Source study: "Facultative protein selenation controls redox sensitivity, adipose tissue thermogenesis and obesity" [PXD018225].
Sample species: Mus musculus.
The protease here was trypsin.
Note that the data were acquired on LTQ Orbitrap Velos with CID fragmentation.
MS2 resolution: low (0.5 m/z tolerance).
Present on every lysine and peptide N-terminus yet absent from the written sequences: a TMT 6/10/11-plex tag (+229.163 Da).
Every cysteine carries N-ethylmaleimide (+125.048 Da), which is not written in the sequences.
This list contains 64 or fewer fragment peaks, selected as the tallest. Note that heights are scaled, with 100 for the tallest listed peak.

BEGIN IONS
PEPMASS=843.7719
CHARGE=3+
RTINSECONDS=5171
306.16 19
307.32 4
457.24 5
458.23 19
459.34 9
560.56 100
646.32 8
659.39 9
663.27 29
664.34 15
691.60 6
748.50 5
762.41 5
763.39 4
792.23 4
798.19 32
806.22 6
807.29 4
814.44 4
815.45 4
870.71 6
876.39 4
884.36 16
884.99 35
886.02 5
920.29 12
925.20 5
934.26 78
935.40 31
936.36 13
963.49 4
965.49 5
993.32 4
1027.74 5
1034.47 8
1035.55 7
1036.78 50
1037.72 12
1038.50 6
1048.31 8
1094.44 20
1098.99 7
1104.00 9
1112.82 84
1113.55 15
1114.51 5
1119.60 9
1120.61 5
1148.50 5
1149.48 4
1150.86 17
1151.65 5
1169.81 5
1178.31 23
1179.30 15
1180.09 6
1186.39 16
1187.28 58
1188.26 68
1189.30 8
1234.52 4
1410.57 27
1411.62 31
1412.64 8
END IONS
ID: LDSNFEVNFDKVPMEMR
Probability correct: 0.99
Precursor mass error: +5.1 ppm; Backbone bonds with an ion: 12 of 16; Neutral mass: 2528.294 Da; Stretches of unproven order: S3-N4, F5-E6, P13-E15
Peak annotations: 306.16 -> y2; 458.23 -> b2; 560.56 -> y7++; 646.32 -> y5-NH3; 659.39 -> b4; 663.27 -> y5; 664.34 -> y5 13C; 748.50 -> y10++; 762.41 -> y6; 798.19 -> y11++; 884.36 -> b11++; 934.26 -> b12++; 1034.47 -> b7; 1035.55 -> b7 13C; 1036.78 -> y15++; 1094.44 -> y16++; 1104.00 -> b15-NH3++ or b15-H2O++; 1112.82 -> b15++; 1119.60 -> y7; 1120.61 -> y7 13C; 1148.50 -> b8; 1149.48 -> b8 13C; 1178.31 -> b16++; 1234.52 -> y8; 1410.57 -> b10